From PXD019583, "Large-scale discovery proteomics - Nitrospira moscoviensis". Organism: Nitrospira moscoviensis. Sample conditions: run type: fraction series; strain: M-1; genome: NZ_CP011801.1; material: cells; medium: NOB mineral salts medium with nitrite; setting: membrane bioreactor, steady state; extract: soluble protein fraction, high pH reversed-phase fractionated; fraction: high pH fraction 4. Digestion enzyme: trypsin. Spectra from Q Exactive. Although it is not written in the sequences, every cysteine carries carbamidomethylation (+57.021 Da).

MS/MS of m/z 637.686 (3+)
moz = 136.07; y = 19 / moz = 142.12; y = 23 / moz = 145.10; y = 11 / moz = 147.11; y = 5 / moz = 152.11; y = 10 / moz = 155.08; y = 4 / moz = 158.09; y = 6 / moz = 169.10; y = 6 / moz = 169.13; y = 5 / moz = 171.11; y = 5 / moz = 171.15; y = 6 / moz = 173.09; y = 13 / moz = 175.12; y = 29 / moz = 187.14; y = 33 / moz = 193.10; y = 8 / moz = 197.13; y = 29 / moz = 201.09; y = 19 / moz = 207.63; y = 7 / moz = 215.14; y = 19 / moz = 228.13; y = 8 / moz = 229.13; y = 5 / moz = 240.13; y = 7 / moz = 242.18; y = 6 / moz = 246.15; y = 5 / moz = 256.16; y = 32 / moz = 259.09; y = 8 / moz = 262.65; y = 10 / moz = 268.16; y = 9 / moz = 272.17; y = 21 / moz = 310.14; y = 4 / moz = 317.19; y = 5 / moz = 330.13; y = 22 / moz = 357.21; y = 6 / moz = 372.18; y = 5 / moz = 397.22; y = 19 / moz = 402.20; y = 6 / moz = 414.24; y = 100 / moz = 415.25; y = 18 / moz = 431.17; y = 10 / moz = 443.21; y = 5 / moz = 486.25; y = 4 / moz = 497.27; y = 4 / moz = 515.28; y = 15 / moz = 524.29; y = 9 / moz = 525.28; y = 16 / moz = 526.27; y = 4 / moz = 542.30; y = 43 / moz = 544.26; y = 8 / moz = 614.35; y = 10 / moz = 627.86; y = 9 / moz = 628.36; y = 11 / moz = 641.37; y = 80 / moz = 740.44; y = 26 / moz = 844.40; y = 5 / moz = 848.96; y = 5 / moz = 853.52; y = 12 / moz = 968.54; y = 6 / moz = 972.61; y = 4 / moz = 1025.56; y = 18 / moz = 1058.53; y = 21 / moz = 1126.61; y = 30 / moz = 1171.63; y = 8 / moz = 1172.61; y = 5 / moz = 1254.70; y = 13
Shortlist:
  LTAEEIKTGDIVVQPAAR | 99%
Chemical formula: C83H143N23O28
Monoisotopic mass: 1910.0473 Da
Cleavages seen: 14 of 17
Protein match: Putative Heavy metal efflux system, membrane fusion protein (NITMOv2_2615, A0A0K2GDK0)
Position in protein: 90-107
Taxon: Nitrospira moscoviensis
Neutral mass: 1910.036 Da
Order not fixed by the main ion series: L1-T2, A3-E5
Labelled peaks: 175.12 -> y1 | 246.15 -> y2 | 317.19 -> y3 | 414.24 -> y4 | 207.63 -> y4++ | 542.30 -> y5 | 641.37 -> y6 | 740.44 -> y7 | 853.52 -> y8 | 968.54 -> y9 | 1025.56 -> y10 | 1126.61 -> y11 | 1254.70 -> y12 | 627.86 -> y12++ | 848.96 -> y16++ | 215.14 -> b2 | 544.26 -> b5 | 1058.53 -> b10 | 1171.63 -> b11 | 158.09 -> y1-NH3 | 229.13 -> y2-NH3 | 397.22 -> y4-NH3 | 525.28 -> y5-NH3 | 197.13 -> b2-H2O | 268.16 -> b3-H2O | 187.14 -> a2 | 145.10 -> int(TA-CO) | 155.08 -> int(TA-H2O) | 169.10 -> int(PA) | 173.09 -> int(TA) | 201.09 -> int(AE) | 228.13 -> int(VQ) | 240.13 -> int(PAA) | 242.18 -> int(IK) | 259.09 -> int(EE) | 330.13 -> int(AEE) | 372.18 -> int(EEI) | 402.20 -> int(KTGD) | 431.17 -> int(TAEE) | 443.21 -> int(AEEI) | 628.36 -> y12++ iso1